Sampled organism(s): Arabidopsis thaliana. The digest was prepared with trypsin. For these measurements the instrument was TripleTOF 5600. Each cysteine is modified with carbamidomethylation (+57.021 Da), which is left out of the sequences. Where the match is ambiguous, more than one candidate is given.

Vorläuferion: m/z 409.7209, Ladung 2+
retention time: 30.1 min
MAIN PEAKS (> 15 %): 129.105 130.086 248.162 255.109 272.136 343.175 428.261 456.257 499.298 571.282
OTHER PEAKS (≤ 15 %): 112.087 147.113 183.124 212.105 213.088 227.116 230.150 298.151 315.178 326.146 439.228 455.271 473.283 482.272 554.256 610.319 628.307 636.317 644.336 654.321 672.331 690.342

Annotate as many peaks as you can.
147.11 y1 +K
248.16 y2 +T
272.14 b2 +RD
343.18 b3 +A
456.26 b4 +I
571.28 b5 +D
672.33 b6 +T
130.09 y1-NH3
230.15 y2-H2O
644.34 y6-H2O
255.11 b2-NH3
326.15 b3-NH3
439.23 b4-NH3
554.26 b5-NH3
654.32 b6-H2O
315.18 a3
428.26 a4
112.09 imm. R-NH3

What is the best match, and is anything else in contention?
RDAIDTK
Est. probability: 0.98
Alternatives: none in contention

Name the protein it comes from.
Heat shock 70 kDa protein 7, chloroplastic (HSP70-7, Q9LTX9), residues 601 to 607; the same sequence is also encoded elsewhere (other genes: 4).

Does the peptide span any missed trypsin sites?
Uncut after R1; total 1.

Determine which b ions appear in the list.
b2, b3, b4, b5 and b6.